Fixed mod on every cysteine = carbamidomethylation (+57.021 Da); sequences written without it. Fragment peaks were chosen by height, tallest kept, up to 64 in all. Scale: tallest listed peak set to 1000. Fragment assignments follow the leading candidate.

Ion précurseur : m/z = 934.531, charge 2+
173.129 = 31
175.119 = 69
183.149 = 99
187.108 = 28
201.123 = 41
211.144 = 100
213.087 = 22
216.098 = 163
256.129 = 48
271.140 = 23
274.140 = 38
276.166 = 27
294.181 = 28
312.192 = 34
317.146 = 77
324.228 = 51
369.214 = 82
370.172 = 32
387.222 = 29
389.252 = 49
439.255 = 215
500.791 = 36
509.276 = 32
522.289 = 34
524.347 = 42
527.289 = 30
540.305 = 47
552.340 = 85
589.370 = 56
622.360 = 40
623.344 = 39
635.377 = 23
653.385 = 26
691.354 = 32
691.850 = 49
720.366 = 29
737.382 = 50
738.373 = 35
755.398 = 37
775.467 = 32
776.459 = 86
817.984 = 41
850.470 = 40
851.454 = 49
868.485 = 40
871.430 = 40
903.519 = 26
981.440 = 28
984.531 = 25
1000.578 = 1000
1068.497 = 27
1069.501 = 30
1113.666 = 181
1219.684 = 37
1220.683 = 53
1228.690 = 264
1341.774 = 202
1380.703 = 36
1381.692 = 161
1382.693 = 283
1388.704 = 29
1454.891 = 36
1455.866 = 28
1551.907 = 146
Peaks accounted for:
  175.119 y_1 +R
  276.166 y_2 +T
  389.252 y_3 +L
  589.370 y_5 +TV
  775.467 y_7 +SV
  903.519 y_8 +Q
  1000.578 y_9 +P
  500.791 y_9(2+)
  1113.666 y_10 +I
  1228.690 y_11 +N[+0.9840]
  1341.774 y_12 +L
  1551.907 y_14 +PI
  776.459 y_14(2+)
  216.098 b_2 +TN
  317.146 b_3 +T
  527.289 b_5 +PI
  755.398 b_7 +LN[+0.9840]
  868.485 b_8 +I
  817.984 y_15-H2O(2+)
  509.276 b_5-H2O
  622.360 b_6-H2O
  623.344 b_6-NH3
  737.382 b_7-H2O
  738.373 b_7-NH3
  850.470 b_8-H2O
  851.454 b_8-NH3
  173.129 int VT-CO
  183.149 int PI-CO
  187.108 int SV
  201.123 int VT
  211.144 int PI
  294.181 int TPI-H2O
  312.192 int TPI
  324.228 int PIL
  387.222 int SVTV
  439.255 int PILN[+0.9840]
  552.340 int PILN[+0.9840]I
ID: TNTPILN[+0.9840]IPQSVTVLTR (99%)
Modifications: deamidation on N7; Bond coverage: 12 of 16; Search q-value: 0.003; Neutral mass: 1867.047 Da; Residues the ladder does not order: T1-N2, P4-I5, S11-V12, T13-V14

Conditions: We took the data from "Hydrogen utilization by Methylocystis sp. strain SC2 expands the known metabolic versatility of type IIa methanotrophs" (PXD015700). Sample organism: Methylocystis hydrogenophila. Sample details: strain: SC2; material: cells. Proteins were digested with trypsin. The measurements were made on Q Exactive.